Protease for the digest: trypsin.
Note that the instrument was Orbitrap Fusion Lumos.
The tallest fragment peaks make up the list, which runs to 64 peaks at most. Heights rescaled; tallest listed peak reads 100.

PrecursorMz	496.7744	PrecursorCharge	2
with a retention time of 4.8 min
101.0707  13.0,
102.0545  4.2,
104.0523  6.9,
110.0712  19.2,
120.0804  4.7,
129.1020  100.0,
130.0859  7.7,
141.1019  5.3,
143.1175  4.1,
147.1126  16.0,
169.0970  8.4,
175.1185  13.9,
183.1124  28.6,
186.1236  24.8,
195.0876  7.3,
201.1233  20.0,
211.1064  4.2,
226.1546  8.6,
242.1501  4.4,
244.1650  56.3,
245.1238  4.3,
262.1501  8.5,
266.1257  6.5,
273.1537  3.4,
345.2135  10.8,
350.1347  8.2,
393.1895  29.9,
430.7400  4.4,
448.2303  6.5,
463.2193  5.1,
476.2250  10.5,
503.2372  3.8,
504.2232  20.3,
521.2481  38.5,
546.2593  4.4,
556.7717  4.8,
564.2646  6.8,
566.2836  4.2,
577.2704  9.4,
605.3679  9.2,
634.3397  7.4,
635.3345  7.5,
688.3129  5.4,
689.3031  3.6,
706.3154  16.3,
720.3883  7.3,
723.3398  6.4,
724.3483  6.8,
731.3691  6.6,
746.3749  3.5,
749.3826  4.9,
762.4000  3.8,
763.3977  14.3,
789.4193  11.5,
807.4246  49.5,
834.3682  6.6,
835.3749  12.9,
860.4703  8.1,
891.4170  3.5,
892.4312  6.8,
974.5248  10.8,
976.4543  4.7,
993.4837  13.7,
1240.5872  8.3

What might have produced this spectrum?
GKSDFLTPK
Conf.: 0.99
Competing matches: none found

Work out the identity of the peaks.
imm. F 120.08
y1-H2O 129.10
y1-NH3 130.09
y1 147.11
b2-NH3 169.10
b2 186.12
y2-H2O 226.15
y2 244.17
b3 273.15
y3 345.21
internal SDF 350.13
internal SDFL 463.22
y5 605.37
y6 720.39
b7-H2O 731.37
b7 749.38
y7-H2O 789.42
y7 807.42

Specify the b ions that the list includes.
b2, b3 and b7.

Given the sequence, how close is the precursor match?
The error is +0.4 ppm, given a calculated m/z of 496.7742.

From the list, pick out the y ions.
y1, y2, y3, y5, y6 and y7.

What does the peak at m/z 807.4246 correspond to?
Assignment for m/z 807.4246: y7, i.e. the last 7 residues (SDFLTPK), charge 1+.